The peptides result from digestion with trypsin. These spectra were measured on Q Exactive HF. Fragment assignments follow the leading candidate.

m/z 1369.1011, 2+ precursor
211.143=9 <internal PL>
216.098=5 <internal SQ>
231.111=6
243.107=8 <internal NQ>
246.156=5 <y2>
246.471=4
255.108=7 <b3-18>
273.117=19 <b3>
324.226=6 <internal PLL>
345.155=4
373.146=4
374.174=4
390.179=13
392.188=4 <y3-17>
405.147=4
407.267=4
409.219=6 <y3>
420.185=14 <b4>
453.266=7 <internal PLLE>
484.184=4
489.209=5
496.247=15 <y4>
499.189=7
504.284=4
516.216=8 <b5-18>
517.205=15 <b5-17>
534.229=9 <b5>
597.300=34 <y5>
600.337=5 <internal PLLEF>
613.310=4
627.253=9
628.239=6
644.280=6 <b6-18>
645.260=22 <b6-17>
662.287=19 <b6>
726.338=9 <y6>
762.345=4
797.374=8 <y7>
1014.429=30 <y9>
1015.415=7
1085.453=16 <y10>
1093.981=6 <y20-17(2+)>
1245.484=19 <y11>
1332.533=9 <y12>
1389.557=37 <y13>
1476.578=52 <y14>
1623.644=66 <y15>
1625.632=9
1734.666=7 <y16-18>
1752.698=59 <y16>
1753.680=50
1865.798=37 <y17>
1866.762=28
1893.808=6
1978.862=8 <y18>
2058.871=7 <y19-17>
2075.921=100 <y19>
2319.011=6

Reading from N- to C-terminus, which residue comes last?
Arginine, i.e. R.

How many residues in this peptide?
Residues: 25.

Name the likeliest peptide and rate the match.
{"GSQFNQPLLEFSGSC(+57.02)AGC(+57.02)AETSYAR": "confident"}

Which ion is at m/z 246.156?
The identity of the m/z 246.156 peak is y2: the last 2 residues (AR), charge 1+.

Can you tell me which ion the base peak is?
At m/z 2075.921 the ion is y19, which denotes the last 19 residues (PLLEFSGSCAGCAETSYAR), charge 1+.

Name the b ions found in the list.
b3, b4, b5 and b6.

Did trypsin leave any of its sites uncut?
No, none.